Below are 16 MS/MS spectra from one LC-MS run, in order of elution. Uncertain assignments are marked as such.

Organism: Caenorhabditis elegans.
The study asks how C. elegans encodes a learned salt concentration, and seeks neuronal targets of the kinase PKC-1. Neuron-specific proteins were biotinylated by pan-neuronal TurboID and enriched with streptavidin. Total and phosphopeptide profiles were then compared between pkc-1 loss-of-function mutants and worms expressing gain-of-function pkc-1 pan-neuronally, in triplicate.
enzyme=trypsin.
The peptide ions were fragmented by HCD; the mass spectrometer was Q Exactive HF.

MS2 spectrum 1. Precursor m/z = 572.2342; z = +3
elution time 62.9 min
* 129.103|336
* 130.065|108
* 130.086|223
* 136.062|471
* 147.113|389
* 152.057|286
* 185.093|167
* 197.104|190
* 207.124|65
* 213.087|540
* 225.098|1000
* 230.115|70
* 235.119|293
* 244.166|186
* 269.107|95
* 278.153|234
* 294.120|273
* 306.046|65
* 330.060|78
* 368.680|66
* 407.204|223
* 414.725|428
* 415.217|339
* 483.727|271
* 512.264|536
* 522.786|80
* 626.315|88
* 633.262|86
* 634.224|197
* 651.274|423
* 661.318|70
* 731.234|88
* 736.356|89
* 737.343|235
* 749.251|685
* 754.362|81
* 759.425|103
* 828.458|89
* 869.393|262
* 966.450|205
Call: SHS[Phospho]LEDPDQNPHMK
Certainty: strong
PTMs: phosphorylation on S3 | Calculated monoisotopic mass: 1713.6818 Da | Share of listed intensity explained: 77% | Backbone bonds with an ion: 10 of 13 | From protein: PH domain-containing protein (CELE_F22G12.5, A0A0K3AR51) | Location: 1005-1018 | Protein's organism: Caenorhabditis elegans
Peak labels: 129.103 y1-H2O | 130.086 y1-NH3 | 147.113 y1 | 185.093 internal DP-CO | 197.104 a2 | 207.124 internal PH-CO | 213.087 internal DP | 225.098 b2 | 235.119 internal PH | 269.107 internal HM | 278.153 y2 | 294.120 b3-H3PO4 | 407.204 b4-H3PO4 | 415.217 y3 | 483.727 y8^2 | 512.264 y4 | 626.315 y5 | 634.224 b5 | 651.274 b6-H3PO4 | 731.234 b6-H2O | 737.343 y6-NH3 | 749.251 b6 | 754.362 y6 | 869.393 y7 | 966.450 y8

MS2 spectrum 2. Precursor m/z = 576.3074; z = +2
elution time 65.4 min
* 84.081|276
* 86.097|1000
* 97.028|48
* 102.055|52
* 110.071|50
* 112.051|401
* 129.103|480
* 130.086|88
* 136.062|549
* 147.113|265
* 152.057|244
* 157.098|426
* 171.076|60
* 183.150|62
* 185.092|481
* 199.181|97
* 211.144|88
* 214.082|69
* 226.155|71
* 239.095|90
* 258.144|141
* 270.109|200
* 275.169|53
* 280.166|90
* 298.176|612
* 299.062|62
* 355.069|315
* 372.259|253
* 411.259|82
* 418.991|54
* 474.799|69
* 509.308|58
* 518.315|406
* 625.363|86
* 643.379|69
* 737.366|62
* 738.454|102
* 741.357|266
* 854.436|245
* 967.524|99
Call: SPLITTS[Phospho]PKK
Certainty: moderate
Runners-up: SPLIT[Phospho]TSPKK (very weak); SPLITT[Phospho]SPKK (very weak)
The site of the modification is ambiguous.
From protein: Ion_trans_2 domain-containing protein (C17H12.10, O45081) | Location: 12-21 | Protein's organism: Caenorhabditis elegans
Peak labels (first sequence): 84.081 Imm-K-NH3 | 86.097 Imm-L/I | 129.103 y1-H2O | 130.086 y1-NH3 | 147.113 y1 | 157.098 a2 | 183.150 internal PL-CO | 185.092 b2 | 211.144 internal PL | 226.155 internal PK | 280.166 b3-H2O | 298.176 b3 | 372.259 y3 | 411.259 b4 | 643.379 y6-H3PO4 | 741.357 y6 | 854.436 y7 | 967.524 y8

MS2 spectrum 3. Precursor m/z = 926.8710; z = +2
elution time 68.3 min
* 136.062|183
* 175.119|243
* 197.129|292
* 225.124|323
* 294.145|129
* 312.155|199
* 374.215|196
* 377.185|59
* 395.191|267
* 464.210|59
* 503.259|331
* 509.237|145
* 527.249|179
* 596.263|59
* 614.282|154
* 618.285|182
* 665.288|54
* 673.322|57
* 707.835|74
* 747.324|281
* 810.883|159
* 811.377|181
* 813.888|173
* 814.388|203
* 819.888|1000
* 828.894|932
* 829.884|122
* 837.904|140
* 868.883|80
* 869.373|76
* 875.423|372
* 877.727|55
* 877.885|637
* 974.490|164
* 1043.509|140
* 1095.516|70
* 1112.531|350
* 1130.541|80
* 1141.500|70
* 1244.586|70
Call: [Acetyl]-SLS[Phospho]TNSS[Phospho]VKEDEAQR
Certainty: weak
Runners-up: [Acetyl]-S[Phospho]LSTNSS[Phospho]VKEDEAQR (weak)
The site of the modification is ambiguous.
From protein: Protein kinase C-like 2 (pkc-2, P90980) | Location: 2-16 | Protein's organism: Caenorhabditis elegans
Peak labels (first sequence): 175.119 y1 | 225.124 b2-H2O | 312.155 b3-H3PO4 | 374.215 y3 | 503.259 y4 | 527.249 b5-H3PO4 | 614.282 b6-H3PO4 | 618.285 y5 | 673.322 y12-H3PO4^2 | 747.324 y6 | 875.423 y7 | 877.885 precursor-H3PO4^2 | 974.490 y8 | 1043.509 y9-H3PO4 | 1130.541 y10-H3PO4 | 1141.500 y9 | 1244.586 y11-H3PO4

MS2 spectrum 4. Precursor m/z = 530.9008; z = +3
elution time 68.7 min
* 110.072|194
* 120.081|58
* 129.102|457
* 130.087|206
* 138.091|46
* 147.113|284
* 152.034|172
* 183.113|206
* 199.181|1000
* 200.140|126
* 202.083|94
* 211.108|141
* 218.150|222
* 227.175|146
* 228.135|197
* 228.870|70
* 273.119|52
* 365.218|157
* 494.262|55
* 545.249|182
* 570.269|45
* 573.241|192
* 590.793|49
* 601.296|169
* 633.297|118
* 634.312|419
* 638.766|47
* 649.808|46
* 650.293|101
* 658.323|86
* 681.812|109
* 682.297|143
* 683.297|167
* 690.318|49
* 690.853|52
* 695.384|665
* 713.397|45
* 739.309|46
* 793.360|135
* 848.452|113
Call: INSGGM[Oxidation]S[Phospho]PEKEFAK
Certainty: strong
Runners-up: INS[Phospho]GGM[Oxidation]SPEKEFAK (very weak)
The site of the modification is ambiguous.
PTMs: oxidation on M6 and phosphorylation on S7 | Calculated monoisotopic mass: 1589.6797 Da | Share of listed intensity explained: 40% | Backbone bonds with an ion: 8 of 13 | From protein: AO13 ankyrin (unc-44, Q17343) | Location: 900-913 | Protein's organism: Caenorhabditis elegans
Peak labels (first sequence): 120.081 Imm-F | 129.102 y1-H2O | 130.087 y1-NH3 | 147.113 y1 | 183.113 y3^2 | 200.140 a2 | 202.083 internal SGG | 211.108 b2-NH3 | 218.150 y2 | 228.135 b2 | 365.218 y3 | 494.262 y4 | 573.241 y9-NH3^2 | 633.297 y12-H3PO4^2 | 638.766 y11^2 | 690.318 y13-H3PO4^2 | 739.309 y13^2 | 848.452 y7

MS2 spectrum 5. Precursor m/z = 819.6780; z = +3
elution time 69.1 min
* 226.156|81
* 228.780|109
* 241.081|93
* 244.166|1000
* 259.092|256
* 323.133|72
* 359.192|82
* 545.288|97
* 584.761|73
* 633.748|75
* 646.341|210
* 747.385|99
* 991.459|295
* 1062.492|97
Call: EAAS[Phospho]PKQSEEEEADETTSVDPK
Certainty: moderate
Runners-up: EAASPKQS[Phospho]EEEEADETTSVDPK (very weak)
The site of the modification is ambiguous.
From protein: JNK-interacting protein (unc-16, P34609) | Location: 298-319 | Protein's organism: Caenorhabditis elegans
Peak labels (first sequence): 226.156 y2-H2O | 241.081 internal EE-H2O | 244.166 y2 | 259.092 internal EE | 359.192 y3 | 545.288 y5 | 584.761 b11-H3PO4^2 | 633.748 b11^2 | 646.341 y6 | 747.385 y7 | 991.459 y9 | 1062.492 y10

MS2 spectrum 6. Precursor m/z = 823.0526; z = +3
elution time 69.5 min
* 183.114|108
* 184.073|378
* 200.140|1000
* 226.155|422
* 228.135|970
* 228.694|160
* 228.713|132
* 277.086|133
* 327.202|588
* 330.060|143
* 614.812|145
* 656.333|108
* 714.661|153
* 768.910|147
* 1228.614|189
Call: NLVM[Oxidation]EETPKT[Phospho]PEQEKEQNVK
Certainty: strong
PTMs: oxidation on M4 and phosphorylation on T10 | Calculated monoisotopic mass: 2466.1349 Da | Share of listed intensity explained: 78% | Backbone bonds with an ion: 3 of 19 | From protein: HMG box domain-containing protein (swsn-3, Q9BL39) | Location: 275-294 | Protein's organism: Caenorhabditis elegans
Peak labels: 200.140 a2 | 226.155 internal PK | 228.135 b2 | 277.086 internal M[Oxidation]E | 327.202 b3 | 614.812 y10^2 | 656.333 y11-H3PO4^2 | 768.910 y13-H3PO4^2 | 1228.614 y10

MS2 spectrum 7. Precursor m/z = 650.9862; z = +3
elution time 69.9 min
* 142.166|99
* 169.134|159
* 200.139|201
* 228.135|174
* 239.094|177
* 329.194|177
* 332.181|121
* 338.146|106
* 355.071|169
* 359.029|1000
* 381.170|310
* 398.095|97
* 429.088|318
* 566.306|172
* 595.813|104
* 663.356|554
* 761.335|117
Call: NLEAHVKPVSDPPAS[Phospho]PGR
Certainty: weak
Peak labels: 200.139 a2 | 228.135 b2 | 329.194 y3 | 332.181 y7-H3PO4^2 | 338.146 internal EAH | 381.170 y7^2 | 566.306 y6-H3PO4 | 595.813 b11^2 | 663.356 y7-H3PO4 | 761.335 y7

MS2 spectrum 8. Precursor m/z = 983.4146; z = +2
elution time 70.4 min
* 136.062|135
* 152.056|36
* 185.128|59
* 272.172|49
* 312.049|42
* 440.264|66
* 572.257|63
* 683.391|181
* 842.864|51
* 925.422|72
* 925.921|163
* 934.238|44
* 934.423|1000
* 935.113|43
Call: AILNES[Phospho]DDDDDSRPAPR
Certainty: strong
PTMs: phosphorylation on S6 | Calculated monoisotopic mass: 1964.8113 Da | Share of listed intensity explained: 71% | Backbone bonds with an ion: 5 of 16 | From protein: RNA polymerase-associated protein LEO1 (leo-1, Q17431) | Location: 42-58 | Protein's organism: Caenorhabditis elegans
Peak labels: 185.128 b2 | 272.172 y2 | 440.264 y4 | 572.257 y10^2 | 683.391 y6 | 934.423 precursor-H3PO4^2

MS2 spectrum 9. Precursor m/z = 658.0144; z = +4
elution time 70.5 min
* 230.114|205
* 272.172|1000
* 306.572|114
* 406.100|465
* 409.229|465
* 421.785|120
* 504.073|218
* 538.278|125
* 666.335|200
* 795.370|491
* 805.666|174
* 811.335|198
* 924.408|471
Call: VGDNEGIHDDEDES[Phospho]LEEQEHPR
Certainty: strong
PTMs: phosphorylation on S14 | Calculated monoisotopic mass: 2628.0249 Da | Share of listed intensity explained: 65% | Backbone bonds with an ion: 6 of 21 | From protein: Papilin (mlt-11, B9WRT9) | Location: 1659-1680 | Protein's organism: Caenorhabditis elegans
Peak labels: 272.172 y2 | 409.229 y3 | 538.278 y4 | 666.335 y5 | 795.370 y6 | 924.408 y7

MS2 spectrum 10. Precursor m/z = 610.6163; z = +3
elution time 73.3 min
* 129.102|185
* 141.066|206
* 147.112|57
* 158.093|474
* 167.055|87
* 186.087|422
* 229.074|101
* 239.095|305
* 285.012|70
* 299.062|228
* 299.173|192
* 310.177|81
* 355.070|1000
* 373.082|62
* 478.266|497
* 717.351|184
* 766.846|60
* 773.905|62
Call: NAIGGAESES[Phospho]EKVPAYK
Certainty: weak
Runners-up: NAIGGAES[Phospho]ESEKVPAYK (weak)
The site of the modification is ambiguous.
From protein: Amino acid transporter protein 6 (aat-6, Q22397) | Location: 493-509 | Protein's organism: Caenorhabditis elegans
Peak labels (first sequence): 129.102 y1-H2O | 147.112 y1 | 158.093 a2 | 186.087 b2 | 299.173 b3 | 310.177 y2 | 478.266 y4 | 717.351 y14-H3PO4^2

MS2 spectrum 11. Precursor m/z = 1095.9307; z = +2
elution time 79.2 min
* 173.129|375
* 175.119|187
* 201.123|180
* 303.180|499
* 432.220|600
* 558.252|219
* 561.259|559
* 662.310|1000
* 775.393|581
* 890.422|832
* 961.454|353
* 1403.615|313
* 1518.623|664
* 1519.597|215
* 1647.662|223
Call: SLSSAEDS[Phospho]EDEADLTEEQR
Certainty: very strong
PTMs: phosphorylation on S8 | Calculated monoisotopic mass: 2189.8485 Da | Share of listed intensity explained: 89% | Backbone bonds with an ion: 9 of 18 | From protein: Protein phosphatase inhibitor 2 (szy-2, Q9N537) | Location: 129-147 | Protein's organism: Caenorhabditis elegans
Peak labels: 173.129 a2 | 175.119 y1 | 201.123 b2 | 303.180 y2 | 432.220 y3 | 561.259 y4 | 662.310 y5 | 775.393 y6 | 890.422 y7 | 961.454 y8 | 1518.623 y13-H3PO4 | 1647.662 y14-H3PO4

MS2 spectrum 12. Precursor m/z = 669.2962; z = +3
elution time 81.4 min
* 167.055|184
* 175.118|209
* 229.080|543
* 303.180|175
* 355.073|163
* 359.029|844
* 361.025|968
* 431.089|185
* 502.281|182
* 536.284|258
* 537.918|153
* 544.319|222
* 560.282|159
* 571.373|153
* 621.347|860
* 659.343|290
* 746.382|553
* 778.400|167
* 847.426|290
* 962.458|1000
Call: T[Phospho]NSSSSISSIDTSDQIQR
Certainty: very weak
Runners-up: TNSSSSIS[Phospho]SIDTSDQIQR (very weak); TNSSSS[Phospho]ISSIDTSDQIQR (very weak); TNSSS[Phospho]SISSIDTSDQIQR (very weak)
The site of the modification is ambiguous.
Peak labels (first sequence): 175.118 y1 | 303.180 y2 | 544.319 y4 | 659.343 y5 | 746.382 y6 | 847.426 y7 | 962.458 y8

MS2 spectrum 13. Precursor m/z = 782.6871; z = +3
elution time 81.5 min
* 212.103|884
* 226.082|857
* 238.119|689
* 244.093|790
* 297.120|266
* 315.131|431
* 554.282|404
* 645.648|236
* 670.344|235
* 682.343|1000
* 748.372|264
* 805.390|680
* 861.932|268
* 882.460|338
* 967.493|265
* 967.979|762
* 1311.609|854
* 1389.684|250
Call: SS[Phospho]SAPNINAINDEATVQHNQR
Certainty: very weak
Runners-up: S[Phospho]SSAPNINAINDEATVQHNQR (very weak); SSS[Phospho]APNINAINDEATVQHNQR (very weak)
The site of the modification is ambiguous.
From protein: Raf homolog serine/threonine-protein kinase (lin-45, Q07292) | Location: 310-330 | Protein's organism: Caenorhabditis elegans
Peak labels (first sequence): 212.103 internal PN | 244.093 b3-H3PO4 | 315.131 b4-H3PO4 | 554.282 y4 | 682.343 y5 | 748.372 y13^2 | 805.390 y14^2 | 861.932 y15^2 | 882.460 y7 | 967.493 y17^2 | 1311.609 y11

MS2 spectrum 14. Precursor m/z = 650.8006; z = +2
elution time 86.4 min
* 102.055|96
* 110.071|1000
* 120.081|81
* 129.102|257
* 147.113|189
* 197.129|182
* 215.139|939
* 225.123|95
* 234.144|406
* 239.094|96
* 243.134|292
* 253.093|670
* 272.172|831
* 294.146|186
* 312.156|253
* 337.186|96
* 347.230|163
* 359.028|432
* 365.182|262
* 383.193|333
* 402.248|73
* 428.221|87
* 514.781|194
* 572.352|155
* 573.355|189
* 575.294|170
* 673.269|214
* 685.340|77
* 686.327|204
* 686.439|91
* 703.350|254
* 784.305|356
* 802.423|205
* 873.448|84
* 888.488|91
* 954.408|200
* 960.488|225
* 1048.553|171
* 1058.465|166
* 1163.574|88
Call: ELSAVQFSS[Phospho]PR
Certainty: strong
PTMs: phosphorylation on S9 | Calculated monoisotopic mass: 1299.5860 Da | Share of listed intensity explained: 48% | Backbone bonds with an ion: 3 of 10 | From protein: Apical junction molecule ajm-1 (ajm-1, A0A1C3NSL9) | Location: 1613-1623 | Protein's organism: Caenorhabditis elegans
Peak labels: 102.055 a1 | 120.081 Imm-F | 215.139 a2 | 225.123 b2-H2O | 243.134 b2 | 272.172 y2 | 312.156 b3-H2O | 383.193 b4-H2O | 428.221 y4-H3PO4 | 575.294 y5-H3PO4 | 673.269 y5 | 703.350 y6-H3PO4 | 784.305 y6-NH3 | 802.423 y7-H3PO4 | 873.448 y8-H3PO4 | 954.408 y8-NH3 | 960.488 y9-H3PO4 | 1058.465 y9

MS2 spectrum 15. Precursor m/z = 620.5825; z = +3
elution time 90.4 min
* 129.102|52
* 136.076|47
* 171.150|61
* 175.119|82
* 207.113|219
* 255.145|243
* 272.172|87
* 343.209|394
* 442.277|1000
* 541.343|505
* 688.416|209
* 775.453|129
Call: AAGS[Phospho]DDEDDESFVVAPR
Certainty: strong
PTMs: phosphorylation on S4 | Calculated monoisotopic mass: 1858.7258 Da | Share of listed intensity explained: 87% | Backbone bonds with an ion: 7 of 16 | From protein: DNA topoisomerase 2 top-2 (top-2, Q23670) | Location: 1467-1483 | Protein's organism: Caenorhabditis elegans
Peak labels: 175.119 y1 | 255.145 y2-NH3 | 272.172 y2 | 343.209 y3 | 442.277 y4 | 541.343 y5 | 688.416 y6 | 775.453 y7

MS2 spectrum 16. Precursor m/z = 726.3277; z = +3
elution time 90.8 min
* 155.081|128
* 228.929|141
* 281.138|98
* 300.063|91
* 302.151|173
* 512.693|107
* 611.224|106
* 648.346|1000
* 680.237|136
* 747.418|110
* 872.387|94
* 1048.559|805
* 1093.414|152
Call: RTS[Phospho]DASEQSSPGFVPNYVR
Certainty: very weak
Runners-up: RTSDASEQSS[Phospho]PGFVPNYVR (very weak); RT[Phospho]SDASEQSSPGFVPNYVR (very weak)
The site of the modification is ambiguous.
Peak labels (first sequence): 155.081 internal PG | 302.151 internal PGF | 512.693 b9-H2O^2 | 611.224 b5 | 648.346 y5 | 680.237 b6-H2O | 747.418 y6 | 1048.559 y9